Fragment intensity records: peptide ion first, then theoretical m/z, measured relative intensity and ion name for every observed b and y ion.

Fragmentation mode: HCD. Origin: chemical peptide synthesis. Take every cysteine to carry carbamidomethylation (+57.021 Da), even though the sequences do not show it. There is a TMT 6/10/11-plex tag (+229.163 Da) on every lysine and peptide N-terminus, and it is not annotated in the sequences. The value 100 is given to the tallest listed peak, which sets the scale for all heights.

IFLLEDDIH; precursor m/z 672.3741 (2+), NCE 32
156.077	100	y1
269.161	28	y2
343.254	16	b1
384.188	3	y3
490.323	8	b2
499.215	3	y4
603.407	15	b3
716.491	15	b4
845.533	7	b5
960.560	8	b6
1075.587	60	b7
1188.671	16	b8

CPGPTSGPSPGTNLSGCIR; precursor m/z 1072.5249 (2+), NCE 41
175.119	52	y1
288.203	9	y2
390.201	100	b1
448.234	9	y3
487.254	8	b2
505.255	14	y4
544.275	23	b3
581.288	3	y11^2
592.287	19	y5
705.371	11	y6
742.376	9	b5
819.414	9	y7
829.408	9	b6
886.429	12	b7
920.462	6	y8
977.483	7	y9
1070.514	7	b9
1074.536	30	y10
1161.568	5	y11
1258.621	15	y12
1315.642	11	y13
1402.674	7	y14
1600.775	4	y16
1657.796	2	y17
1754.849	3	y18

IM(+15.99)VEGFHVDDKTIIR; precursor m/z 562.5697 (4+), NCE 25
175.119	14	y1
430.300	14	y5^2
442.596	71	y9^3
487.813	14	y6^2
490.290	14	b2
510.626	86	y11^3
530.278	57	b7^2
545.327	86	y7^2
589.358	14	b3
594.861	100	y8^2
663.391	57	y9^2
691.720	29	b14^3
718.401	29	b4
765.435	43	y11^2
775.422	29	b5
922.491	29	b6

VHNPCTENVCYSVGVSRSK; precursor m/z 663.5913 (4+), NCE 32
233.652	3	b2^2
290.674	23	b3^2
329.239	6	b1
339.200	9	b4^2
376.276	4	y1
419.216	12	b5^2
431.769	4	y6^2
466.298	19	b2
469.739	6	b6^2
481.303	4	y7^2
524.819	17	y8^2
534.261	18	b7^2
580.340	53	b3
591.282	21	b8^2
606.351	29	y9^2
640.816	15	b9^2
686.366	100	y10^2
691.342	34	y16^3
735.900	30	y11^2
792.922	38	y12^2
837.424	3	b5
857.443	22	y13^2
907.967	36	y14^2
987.982	7	y15^2
1036.509	5	y16^2

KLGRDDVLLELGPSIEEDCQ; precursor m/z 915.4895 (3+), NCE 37
147.076	43	y1
294.218	1	b1^2
307.107	45	y2
422.134	7	y3
457.321	5	b4^2
514.834	18	b5^2
551.177	2	y4
572.348	66	b6^2
587.428	7	b1
621.882	19	b7^2
678.424	36	b8^2
680.219	1	y5
700.512	2	b2
734.966	35	b9^2
799.488	100	b10^2
856.030	31	b11^2
884.540	50	b12^2
933.067	4	b13^2
976.583	20	b14^2
977.388	1	y8
1028.662	3	b5
1033.125	4	b15^2
1034.410	2	y9
1097.646	7	b16^2
1143.689	5	b6
1162.167	2	b17^2
1219.681	6	b18^2
1242.757	2	b7
1355.841	2	b8
1468.925	1	b9
1597.968	2	b10

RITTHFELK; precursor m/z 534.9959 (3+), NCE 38
193.639	3	b1^2
300.705	4	b3^2
309.705	2	y3^2
351.229	8	b4^2
376.276	81	y1
383.239	2	y4^2
386.271	10	b1
419.758	83	b5^2
451.768	14	y5^2
489.360	95	y2
493.293	35	b6^2
499.355	3	b2
502.292	4	y6^2
557.814	71	b7^2
600.403	17	b3
609.358	2	y8^2
614.356	15	b8^2
618.402	100	y3
701.451	15	b4
765.471	70	y4
838.510	16	b5
902.530	6	y5
985.578	2	b6
1003.577	2	y6
1114.621	5	b7

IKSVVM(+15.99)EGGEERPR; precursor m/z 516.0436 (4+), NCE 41
175.119	34	y1
214.640	27	y3^2
272.172	39	y2
279.161	64	y4^2
343.254	13	b1
343.683	1	y5^2
350.760	15	b2^2
372.193	5	y6^2
394.276	46	b3^2
400.704	47	y7^2
428.273	5	y3
443.810	100	b4^2
465.225	11	y8^2
493.344	69	b5^2
538.743	1	y9^2
557.315	7	y4
566.862	5	b6^2
743.379	4	y6
787.544	3	b3
800.401	13	y7
886.613	3	b4
929.444	7	y8
985.681	2	b5

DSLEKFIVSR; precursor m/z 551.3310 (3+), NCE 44
175.119	100	y1
262.151	21	y2
345.197	54	b1
361.219	17	y3
432.229	33	b2
474.303	14	y4
489.819	10	y6^2
516.310	100	b5^2
545.313	35	b3
554.340	9	y7^2
589.845	64	b6^2
610.882	4	y8^2
621.372	14	y5
646.387	22	b7^2
654.398	19	y9^2
674.356	28	b4
695.921	5	b8^2
739.437	13	b9^2
1107.672	3	y7

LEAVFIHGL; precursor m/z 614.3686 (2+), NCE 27
326.182	78	y3
439.266	7	y4
472.297	3	b2
520.311	100	b7^2
543.334	5	b3
548.821	53	b8^2
586.335	3	y5
642.402	21	b4
789.471	50	b5
902.555	93	b6

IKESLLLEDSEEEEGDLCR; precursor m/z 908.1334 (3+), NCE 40
175.119	41	y1
335.150	12	y2
343.254	20	b1
350.760	8	b2^2
415.281	56	b3^2
448.234	81	y3
458.797	100	b4^2
515.339	76	b5^2
563.261	5	y4
571.881	51	b6^2
620.282	28	y5
628.423	16	b7^2
692.944	8	b8^2
700.512	7	b2
749.325	19	y6
750.458	18	b9^2
793.974	6	b10^2
829.555	13	b3
858.495	3	b11^2
878.367	16	y7
916.587	21	b4
1007.410	17	y8
1029.671	15	b5
1136.452	6	y9
1142.755	11	b6
1223.484	33	y10
1255.839	3	b7
1338.511	10	y11
1467.554	9	y12
1499.909	3	b9
1580.638	6	y13
1693.722	2	y14

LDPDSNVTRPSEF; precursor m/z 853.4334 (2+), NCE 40
166.086	3	y1
295.129	2	y2
343.254	23	b1
382.161	2	y3
458.281	100	b2
479.214	15	y4
555.334	1	b3
614.330	5	b9^2
635.315	3	y5
670.361	19	b4
736.362	4	y6
757.393	6	b5
770.894	2	b12^2
835.431	3	y7
871.436	20	b6
949.474	2	y8
970.504	4	b7
1036.506	35	y9
1071.552	3	b8
1151.533	1	y10
1248.585	51	y11
1363.612	3	y12

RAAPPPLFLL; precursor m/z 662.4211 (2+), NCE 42
132.102	1	y1
245.186	6	y2
361.729	100	b5^2
386.271	4	b1
410.256	59	b6^2
457.308	3	b2
466.798	35	b7^2
528.346	7	b3
540.332	8	b8^2
625.398	2	b4
699.444	1	y6
819.504	2	b6
932.588	14	b7
1079.656	4	b8

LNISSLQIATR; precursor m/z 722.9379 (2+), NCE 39
175.119	100	y1
276.167	15	y2
343.254	96	b1
347.204	21	y3
457.297	89	b2
460.288	14	y4
570.381	34	b3
588.346	9	y5
657.413	28	b4
701.430	18	y6
744.445	56	b5
788.462	16	y7
857.529	34	b6
875.495	47	y8
985.588	56	b7
988.579	21	y9
1098.672	13	b8
1102.621	64	y10
1169.709	9	b9
1270.757	12	b10

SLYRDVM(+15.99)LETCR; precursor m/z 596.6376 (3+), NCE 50
175.119	94	y1
317.202	82	b1
335.150	29	y2
375.229	16	b4^2
430.286	100	b2
432.742	60	b5^2
436.197	36	y3
482.277	12	b6^2
555.794	4	b7^2
565.240	19	y4
593.350	46	b3
678.324	18	y5
749.451	2	b4
864.478	4	b5
963.546	3	b6